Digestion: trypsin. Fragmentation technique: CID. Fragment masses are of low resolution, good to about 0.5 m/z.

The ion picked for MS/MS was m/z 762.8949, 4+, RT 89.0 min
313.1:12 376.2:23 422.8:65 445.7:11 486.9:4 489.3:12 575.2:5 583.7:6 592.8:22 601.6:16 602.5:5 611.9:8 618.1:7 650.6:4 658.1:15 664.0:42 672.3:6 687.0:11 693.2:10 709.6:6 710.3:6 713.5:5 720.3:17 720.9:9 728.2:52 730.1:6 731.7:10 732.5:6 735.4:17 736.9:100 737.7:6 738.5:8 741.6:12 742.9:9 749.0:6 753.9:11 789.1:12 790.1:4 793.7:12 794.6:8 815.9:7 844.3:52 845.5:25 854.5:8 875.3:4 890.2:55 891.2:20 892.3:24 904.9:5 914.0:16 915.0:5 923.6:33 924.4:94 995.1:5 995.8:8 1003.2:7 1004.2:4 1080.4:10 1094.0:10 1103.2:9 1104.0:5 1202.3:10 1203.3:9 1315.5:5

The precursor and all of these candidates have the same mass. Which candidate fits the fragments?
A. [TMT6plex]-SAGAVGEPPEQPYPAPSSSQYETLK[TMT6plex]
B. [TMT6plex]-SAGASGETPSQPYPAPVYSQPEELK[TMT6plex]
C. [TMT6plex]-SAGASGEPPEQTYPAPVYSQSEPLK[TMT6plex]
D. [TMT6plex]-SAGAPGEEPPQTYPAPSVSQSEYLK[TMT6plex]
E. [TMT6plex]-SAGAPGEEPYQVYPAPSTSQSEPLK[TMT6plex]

The answer is B, [TMT6plex]-SAGASGETPSQPYPAPVYSQPEELK[TMT6plex]. How many b and y ions match? 7 for A, 16 for B, 6 for C, 3 for D and 4 for E.

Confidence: 0.99
Fragment matches: y1 +K[TMT6plex] 376.2, y2 +L 489.3, y3 +E 618.1, y5 +PE 844.3, y5²⁺ 422.8, y6²⁺ +Q 486.9, y8²⁺ +YS 611.9, y12²⁺ 793.7, y13²⁺ +Y 875.3, y14²⁺ +P 924.4, y17²⁺ +PSQ 1080.4, b7 789.1, b8 +T 890.2, b8²⁺ 445.7, b11 +PSQ 1202.3, b11²⁺ 601.6, b13²⁺ +PY 731.7, b15²⁺ +PA 815.9, b17²⁺ +PV 914.0, b18²⁺ +Y 995.8, b20²⁺ +SQ 1103.2, b17-H2O²⁺ 904.9, b20-H2O²⁺ 1094.0, a5 575.2, b7 isotope 790.1, b8 isotope 891.2, b11 isotope 1203.3